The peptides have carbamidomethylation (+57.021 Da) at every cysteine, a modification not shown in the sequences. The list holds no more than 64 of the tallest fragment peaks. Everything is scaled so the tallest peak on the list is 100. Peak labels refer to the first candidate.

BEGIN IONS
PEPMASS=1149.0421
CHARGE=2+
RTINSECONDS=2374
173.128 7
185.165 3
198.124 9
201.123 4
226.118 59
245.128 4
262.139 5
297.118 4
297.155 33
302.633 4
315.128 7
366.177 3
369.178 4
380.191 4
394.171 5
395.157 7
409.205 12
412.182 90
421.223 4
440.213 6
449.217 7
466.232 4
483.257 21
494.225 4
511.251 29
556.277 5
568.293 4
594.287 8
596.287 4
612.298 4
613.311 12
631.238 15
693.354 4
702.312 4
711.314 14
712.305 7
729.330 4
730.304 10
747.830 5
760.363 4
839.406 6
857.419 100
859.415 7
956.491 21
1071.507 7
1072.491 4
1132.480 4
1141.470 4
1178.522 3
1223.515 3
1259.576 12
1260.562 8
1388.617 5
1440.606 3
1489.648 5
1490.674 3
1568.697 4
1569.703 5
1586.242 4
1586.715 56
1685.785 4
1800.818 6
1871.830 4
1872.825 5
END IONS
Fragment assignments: 262.139 is y2 | 409.205 is y3 | 556.277 is y4 | 760.363 is y6 | 857.419 is y7 | 956.491 is y8 | 1071.507 is y9 | 1259.576 is y11 | 1388.617 is y12 | 1489.648 is y13 | 1586.715 is y14 | 1685.785 is y15 | 1800.818 is y16 | 1871.830 is y17 | 201.123 is b2 | 612.298 is b6 | 839.406 is y7-H2O | 1568.697 is y14-H2O | 1569.703 is y14-NH3 | 594.287 is b6-H2O | 693.354 is b7-H2O | 173.128 is a2 | 297.155 is internal PQA | 315.128 is internal QAD | 412.182 is internal PQAD | 449.217 is internal PFGF | 511.251 is internal PQADV | 596.287 is internal PFGFF | 631.238 is internal PTEGMD | 711.314 is internal PFGFFD | 1872.825 is y17 iso1
Leading candidate: TVPQADVPTEGMDVPFGFFDK (near certain)
PTMs: none
Molecular formula: C105H153N23O33S
Precursor mass error: -1.1 ppm
Bond coverage: 15 of 20
Protein: Membrane associated histidine-rich protein 1 (PF3D7_1370300, C0H5L9)
Position in protein: 17-37
Protein's organism: Plasmodium falciparum
Measured neutral mass: 2296.070 Da
Order not shown by the fragments: T1-V2, P3-Q4, G11-M12, F16-G17, D20-K21

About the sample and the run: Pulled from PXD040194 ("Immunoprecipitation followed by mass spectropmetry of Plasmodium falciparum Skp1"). The sample is from Plasmodium falciparum 3D7. The sample was digested using trypsin. Tandem mass spectra were obtained on Q Exactive HF by means of HCD fragmentation.